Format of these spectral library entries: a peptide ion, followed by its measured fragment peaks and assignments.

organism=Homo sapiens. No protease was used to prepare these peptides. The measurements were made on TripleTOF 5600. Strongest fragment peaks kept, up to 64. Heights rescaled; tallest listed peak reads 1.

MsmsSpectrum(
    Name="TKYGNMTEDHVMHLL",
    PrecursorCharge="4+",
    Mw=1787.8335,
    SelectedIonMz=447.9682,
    peakList=[(110.070, 0.12, "immonium H"), (203.074, 0.03), (230.148, 0.05, "b2"), (230.154, 0.03), (245.137, 0.03), (253.092, 0.06), (257.194, 0.06), (259.129, 0.04), (269.111, 0.05), (271.140, 0.04), (367.174, 0.03), (377.187, 0.04), (382.137, 0.05, "int EDH"), (483.187, 0.05, "int TEDH"), (520.573, 0.06, "y13+++"), (529.236, 0.04), (529.256, 0.04), (547.760, 0.11, "y9++"), (554.271, 0.05), (564.294, 0.05, "b5"), (577.266, 0.06), (582.265, 0.05), (590.292, 0.05), (612.355, 0.03, "y5"), (613.294, 0.03, "y10++"), (620.262, 0.05), (695.333, 0.05, "b6"), (713.279, 0.03), (713.318, 0.03), (721.298, 0.03), (731.274, 0.03), (763.291, 0.03), (850.361, 0.03), (864.457, 0.12, "y7"), (876.458, 0.05), (894.473, 0.05), (899.503, 0.05), (981.442, 0.08), (993.475, 0.17, "y8"), (1003.428, 0.07), (1037.532, 0.07), (1075.508, 0.04), (1093.541, 0.04), (1094.538, 0.34, "y9"), (1185.708, 0.04), (1248.521, 0.04), (1329.195, 0.04), (1333.637, 0.05), (1339.458, 0.05), (1339.657, 0.05, "y11"), (1340.509, 0.08), (1340.641, 0.08), (1541.889, 0.04), (1675.638, 0.04), (1687.850, 0.08, "y14"), (1725.796, 0.04), (1743.995, 0.06), (1752.814, 0.08), (1770.850, 0.23), (1786.006, 0.04), (1786.935, 0.13), (1788.842, 1.00, "precursor"), (1788.992, 0.14), (2073.101, 0.06)]
)
Conf.: secure

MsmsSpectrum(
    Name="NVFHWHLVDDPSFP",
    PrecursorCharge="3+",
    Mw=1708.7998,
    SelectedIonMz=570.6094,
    peakList=[(116.071, 1.00, "y1"), (120.080, 0.96, "immonium F"), (129.097, 0.18), (136.079, 0.17), (159.094, 0.19, "immonium W"), (186.122, 0.25, "a2"), (186.134, 0.24), (205.099, 0.38), (219.131, 0.32), (231.147, 0.45), (263.137, 0.27, "y2"), (263.145, 0.27), (401.250, 0.19), (563.221, 0.15), (678.335, 0.16), (689.342, 0.16), (715.392, 0.16), (724.344, 0.65, "b12++"), (747.407, 0.15), (753.412, 0.16), (788.878, 0.45, "b13-H2O++"), (821.374, 0.16, "b6"), (885.394, 0.26), (932.418, 0.17), (934.475, 0.34, "b7"), (934.483, 0.29), (1033.534, 0.47, "b8"), (1089.558, 0.20), (1139.434, 0.21), (1139.623, 0.71), (1139.680, 0.30), (1148.577, 0.22, "b9"), (1159.517, 0.29), (1214.678, 0.18), (1233.541, 0.22), (1263.553, 0.31), (1263.560, 0.19), (1263.572, 0.31), (1263.580, 0.69, "b10"), (1279.925, 0.19), (1367.631, 0.24), (1429.647, 0.80, "b12-H2O"), (1429.684, 0.33), (1429.707, 0.99), (1447.633, 0.47), (1447.713, 0.20, "b12"), (1454.805, 0.20), (1527.780, 0.20), (1566.756, 0.20, "a13"), (1566.800, 0.20), (1575.248, 0.20), (1576.768, 0.25, "b13-H2O"), (1594.722, 0.26), (1594.734, 0.48, "b13"), (1611.986, 0.21), (1708.815, 0.21), (1708.903, 0.21), (1708.975, 0.57), (1813.945, 0.22), (2040.418, 0.19), (2045.015, 0.37), (2046.096, 0.19), (2175.850, 0.23), (2366.128, 0.23)]
)
Conf.: secure

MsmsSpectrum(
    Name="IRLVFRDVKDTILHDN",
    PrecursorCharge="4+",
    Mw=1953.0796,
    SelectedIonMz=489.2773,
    peakList=[(110.068, 0.06), (129.103, 0.03), (219.145, 0.03), (239.156, 0.02), (251.145, 0.06), (251.156, 0.04), (253.093, 0.04), (253.168, 0.04, "b2-NH3"), (270.188, 0.03, "b2"), (319.113, 0.02), (366.175, 0.02, "int LHD"), (368.122, 0.02, "y3-NH3"), (385.136, 0.03), (385.150, 0.02, "y3"), (414.928, 0.02, "b10+++"), (433.151, 0.02), (450.787, 0.05, "b7++"), (480.855, 0.03), (498.231, 0.06, "y4"), (564.358, 0.03, "b9++"), (564.371, 0.03), (608.029, 0.02, "b15+++"), (611.309, 0.02), (611.320, 0.03, "y5"), (621.858, 0.02), (621.875, 0.02, "b10++"), (621.890, 0.02), (629.431, 0.02, "b5"), (631.358, 0.03), (663.396, 0.03, "b11-H2O++"), (695.352, 0.02, "y6-NH3"), (712.353, 0.02), (712.371, 0.02, "y6"), (785.496, 0.02, "b6"), (803.522, 0.03), (828.580, 0.02), (883.516, 0.03, "b7-NH3"), (883.537, 0.02), (899.418, 0.02), (900.534, 0.14, "b7"), (952.921, 0.05), (977.614, 0.12), (995.421, 0.04), (1009.321, 0.02), (1016.557, 0.03), (1109.688, 0.02, "b9-H2O"), (1159.617, 0.02), (1224.741, 0.04, "b10-H2O"), (1242.803, 0.04), (1281.787, 0.02), (1325.749, 0.05, "b11-H2O"), (1334.772, 0.02), (1343.782, 0.03, "b11"), (1465.654, 0.03), (1569.940, 0.03, "b13"), (1707.023, 0.05, "b14"), (1804.028, 0.02, "b15-H2O"), (1840.054, 0.05), (1878.962, 0.02), (1881.098, 0.02), (1936.089, 0.04), (1936.128, 0.08), (1953.093, 1.00), (2911.736, 0.03)]
)
Conf.: secure

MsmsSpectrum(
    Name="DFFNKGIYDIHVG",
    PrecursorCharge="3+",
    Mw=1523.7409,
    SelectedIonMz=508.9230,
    peakList=[(110.073, 0.22, "immonium H"), (110.077, 0.14), (235.099, 0.19), (235.103, 0.31), (235.105, 0.29), (235.107, 0.57, "a2"), (235.110, 0.29), (235.112, 0.34), (239.152, 0.12), (239.159, 0.17), (239.166, 0.12), (312.163, 0.30, "y3"), (334.184, 0.11, "int GIY"), (385.167, 0.11), (425.246, 0.16), (425.252, 0.13, "y4"), (469.220, 0.13), (469.228, 0.16), (498.288, 0.13), (540.282, 0.23, "y5"), (623.295, 0.14), (623.338, 0.11), (628.306, 0.18), (628.319, 0.18), (631.842, 0.39, "y11++"), (631.849, 0.74), (673.295, 0.10), (683.398, 0.10), (691.310, 0.19, "b6-H2O"), (691.347, 0.23), (699.346, 0.15), (703.335, 0.36), (703.344, 0.44, "y6"), (703.355, 0.15), (703.363, 0.21), (703.376, 0.11), (709.325, 0.14), (709.332, 0.18, "b6"), (757.363, 0.10), (794.433, 0.15, "a7"), (803.408, 0.12), (821.408, 0.12), (822.423, 0.38, "b7"), (822.433, 0.15), (838.419, 0.21), (873.432, 0.15), (873.453, 0.11, "y8"), (873.462, 0.20), (873.470, 0.11), (886.504, 0.11), (941.458, 0.13), (951.473, 0.12), (1126.577, 0.17), (1164.632, 0.13), (1187.622, 0.21), (1262.596, 0.23), (1262.633, 0.68), (1262.646, 0.32, "y11"), (1262.661, 1.00), (1262.741, 0.13), (1350.676, 0.14, "b11"), (1524.716, 0.50), (1524.737, 0.49, "precursor"), (1524.801, 0.37)]
)
Conf.: secure